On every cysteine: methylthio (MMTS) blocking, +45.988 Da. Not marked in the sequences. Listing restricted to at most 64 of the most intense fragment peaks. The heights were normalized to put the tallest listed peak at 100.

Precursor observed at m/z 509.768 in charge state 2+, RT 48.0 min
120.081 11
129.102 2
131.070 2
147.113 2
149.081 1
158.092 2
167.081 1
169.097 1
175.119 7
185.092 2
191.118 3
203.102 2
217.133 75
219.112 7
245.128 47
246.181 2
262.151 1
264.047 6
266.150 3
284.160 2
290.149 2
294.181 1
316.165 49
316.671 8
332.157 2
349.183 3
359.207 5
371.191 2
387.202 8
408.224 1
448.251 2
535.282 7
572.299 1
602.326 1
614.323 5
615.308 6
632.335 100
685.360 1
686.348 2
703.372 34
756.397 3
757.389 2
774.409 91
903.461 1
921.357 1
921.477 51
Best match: PFAAPSVSSR
ID confidence: confident, 99%
Cleavages seen: 9 of 9 | Observed mass: 1017.521 Da | Order not fixed by the main ion series: none
Interpreted peaks:
120.081 11 imm(F)
129.102 2 unassigned
131.070 2 unassigned
147.113 2 unassigned
149.081 1 unassigned
158.092 2 y1-NH3
167.081 1 internal PS-H2O
169.097 1 internal AP
175.119 7 y1
185.092 2 internal PS
191.118 3 internal FA-CO
203.102 2 unassigned
217.133 75 a2
219.112 7 internal FA
245.128 47 b2
246.181 2 unassigned
262.151 1 y2
264.047 6 unassigned
266.150 3 internal PSV-H2O
284.160 2 internal PSV
290.149 2 internal FAA
294.181 1 unassigned
316.165 49 b3
316.671 8 y6^2
332.157 2 y3-NH3
349.183 3 y3
359.207 5 a4
371.191 2 internal PSVS
387.202 8 b4
408.224 1 unassigned
448.251 2 y4
535.282 7 y5
572.299 1 unassigned
602.326 1 unassigned
614.323 5 y6-H2O
615.308 6 y6-NH3
632.335 100 y6
685.360 1 y7-H2O
686.348 2 y7-NH3
703.372 34 y7
756.397 3 y8-H2O
757.389 2 b8
774.409 91 y8
903.461 1 y9-H2O
921.357 1 unassigned
921.477 51 y9

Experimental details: Sample from Marchantia polymorpha. Protein digestion was performed with trypsin. MS instrument: Orbitrap Exploris 480 | fragmentation: HCD.